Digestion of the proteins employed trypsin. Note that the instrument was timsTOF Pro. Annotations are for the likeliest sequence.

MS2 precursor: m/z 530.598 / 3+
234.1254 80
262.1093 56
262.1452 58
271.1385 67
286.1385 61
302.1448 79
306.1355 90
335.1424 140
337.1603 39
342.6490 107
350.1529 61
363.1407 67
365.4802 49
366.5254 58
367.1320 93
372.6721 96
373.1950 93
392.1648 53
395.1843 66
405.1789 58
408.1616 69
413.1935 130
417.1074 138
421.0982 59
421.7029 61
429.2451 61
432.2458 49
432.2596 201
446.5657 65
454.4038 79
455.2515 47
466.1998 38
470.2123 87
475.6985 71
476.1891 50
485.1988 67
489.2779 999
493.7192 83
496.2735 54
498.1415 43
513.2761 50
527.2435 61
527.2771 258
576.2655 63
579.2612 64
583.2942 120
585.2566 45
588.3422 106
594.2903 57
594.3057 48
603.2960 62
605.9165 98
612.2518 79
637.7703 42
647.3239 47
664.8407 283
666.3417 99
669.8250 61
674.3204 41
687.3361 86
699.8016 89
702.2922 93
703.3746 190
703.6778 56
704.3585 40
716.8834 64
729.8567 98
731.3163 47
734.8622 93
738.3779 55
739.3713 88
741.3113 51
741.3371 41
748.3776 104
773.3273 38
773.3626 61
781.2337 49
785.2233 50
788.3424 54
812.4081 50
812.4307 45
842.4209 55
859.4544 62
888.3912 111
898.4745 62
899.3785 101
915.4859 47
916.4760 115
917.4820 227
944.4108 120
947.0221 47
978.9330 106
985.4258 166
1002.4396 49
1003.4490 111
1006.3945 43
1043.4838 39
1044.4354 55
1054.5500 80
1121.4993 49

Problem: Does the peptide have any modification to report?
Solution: The answer is no.

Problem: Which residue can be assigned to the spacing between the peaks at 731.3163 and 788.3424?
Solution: Gap: 57.0261 | Match: glycine (G) | Residue mass: 57.0215

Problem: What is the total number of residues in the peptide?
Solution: 15 residues long.

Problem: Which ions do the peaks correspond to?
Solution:
a2	234.1254
b3-NH3	392.1648
internal FQH	413.1935
y4	432.2596
internal FQHG	470.2123
y5	489.2779
y11²⁺	527.2771
y6	588.3422
y13²⁺	664.8407
y7	703.3746
y14-NH3²⁺	729.8567
b6	731.3163
y14²⁺	738.3779
b7	788.3424
y9-NH3	842.4209
y9	859.4544
y10-H2O	898.4745
y10	916.4760
b9-NH3	985.4258
b9	1002.4396

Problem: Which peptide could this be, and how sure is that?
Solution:
- NFFQHGGVDVGGLSR (confidence 0.99)

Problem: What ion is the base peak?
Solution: The peak at m/z 489.2779 is assigned to y5, which represents the last 5 residues (GGLSR), charge 1+.

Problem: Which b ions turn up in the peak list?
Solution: b6, b7 and b9.